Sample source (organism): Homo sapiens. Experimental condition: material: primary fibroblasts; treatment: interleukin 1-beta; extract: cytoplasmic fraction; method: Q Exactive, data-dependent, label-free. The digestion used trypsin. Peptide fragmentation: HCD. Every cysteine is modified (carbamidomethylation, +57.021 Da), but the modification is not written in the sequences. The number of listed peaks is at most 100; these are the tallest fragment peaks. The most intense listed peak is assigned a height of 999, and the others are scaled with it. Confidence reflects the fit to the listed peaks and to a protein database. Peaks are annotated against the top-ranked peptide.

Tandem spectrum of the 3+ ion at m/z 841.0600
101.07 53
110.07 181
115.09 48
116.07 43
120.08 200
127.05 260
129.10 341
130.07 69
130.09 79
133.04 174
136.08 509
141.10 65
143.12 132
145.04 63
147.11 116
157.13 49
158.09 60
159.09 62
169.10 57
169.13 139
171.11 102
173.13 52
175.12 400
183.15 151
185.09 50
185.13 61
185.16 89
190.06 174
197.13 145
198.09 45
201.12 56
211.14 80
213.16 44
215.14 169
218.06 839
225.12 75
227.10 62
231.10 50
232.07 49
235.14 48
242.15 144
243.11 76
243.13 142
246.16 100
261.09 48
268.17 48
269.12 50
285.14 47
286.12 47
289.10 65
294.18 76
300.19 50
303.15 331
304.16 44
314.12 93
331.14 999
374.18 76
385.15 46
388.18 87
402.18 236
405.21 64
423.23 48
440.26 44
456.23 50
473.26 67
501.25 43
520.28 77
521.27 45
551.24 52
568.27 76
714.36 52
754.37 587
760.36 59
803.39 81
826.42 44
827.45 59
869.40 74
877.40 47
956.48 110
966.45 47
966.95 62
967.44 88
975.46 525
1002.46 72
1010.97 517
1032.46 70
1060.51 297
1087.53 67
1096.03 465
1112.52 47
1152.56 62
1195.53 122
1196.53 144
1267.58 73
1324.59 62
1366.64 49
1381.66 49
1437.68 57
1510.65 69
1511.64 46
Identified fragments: 175.12: y1 | 405.21: y3 | 568.27: y4 | 754.37: y6 | 869.40: y7 | 1032.46: y8 | 1195.53: y9 | 1510.65: y11 | 877.40: y13^2 | 975.46: y15^2 | 1010.97: y16^2 | 1060.51: y17^2 | 1096.03: y18^2 | 1152.56: y19^2 | 218.06: b2 | 331.14: b3 | 402.18: b4 | 501.25: b5 | 158.09: y1-NH3 | 388.18: y3-NH3 | 551.24: y4-NH3 | 966.45: y15-H2O^2 | 966.95: y15-NH3^2 | 1002.46: y16-NH3^2 | 133.04: a1 | 190.06: a2 | 303.15: a3 | 141.10: int AP-CO | 143.12: int GI-CO | 157.13: int IA-CO | 169.10: int AP | 169.13: int PV-CO | 171.11: int GI | 185.13: int IA | 197.13: int PV | 231.10: int TE | 242.15: int GIA | 268.17: int VAP | 440.26: int PVSR | 136.08: Imm-Y | 159.09: Imm-W | 1196.53: y9 iso1
Likeliest peptide: CGIAVAPVSRWEYYDSVYTER (90%)
Precursor mass error: -6.4 ppm
Protein match: Dipeptidyl peptidase 4 (DPP4, P27487)
Protein positions: 649-669
Neutral mass: 2520.158 Da